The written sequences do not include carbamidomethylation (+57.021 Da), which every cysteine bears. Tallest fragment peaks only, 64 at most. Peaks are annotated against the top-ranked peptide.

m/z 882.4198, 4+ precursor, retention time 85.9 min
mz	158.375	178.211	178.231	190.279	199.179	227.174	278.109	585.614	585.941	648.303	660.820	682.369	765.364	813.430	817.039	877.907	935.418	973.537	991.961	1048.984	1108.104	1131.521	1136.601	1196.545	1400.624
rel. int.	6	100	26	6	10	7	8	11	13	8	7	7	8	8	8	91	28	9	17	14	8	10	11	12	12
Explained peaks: 877.907 = y14^2+; 935.418 = y15^2+; 991.961 = y16^2+; 1048.984 = y17^2+; 585.614 = y14^3+; 1136.601 = b11; 199.179 = a2; 973.537 = b10; 813.430 = y5; 765.364 = y12^2+; 682.369 = y4; 227.174 = b2
First choice: LLVGAADGYLYMYNLDPQEGGECALMK[+114.0429]QHR
Assignment confidence: 0.90
Modifications: a diglycine remnant of ubiquitin on K27; Molecular formula: C153H236N42O48S3; Precursor mass error: +0.6 ppm; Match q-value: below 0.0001; Protein: WD repeat domain phosphoinositide-interacting protein 2 (WIPI2, Q9Y4P8); Observed mass: 3525.650 Da; Order not shown by the fragments: V3-L10, M12-Y13, P17-Q18, E19-L25, K27-R30

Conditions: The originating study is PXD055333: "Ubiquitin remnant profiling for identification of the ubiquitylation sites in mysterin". The material is from Homo sapiens. Recorded for this sample: strain: HEK293T; material: cells; genotype: mysterin ATPase mutant (K2426A/K2775A) overexpression; extract: K-ε-GG ubiquitin remnant peptide enrichment. Peptides were generated by digestion with trypsin. Which instrument and fragmentation? Orbitrap Fusion Lumos and HCD.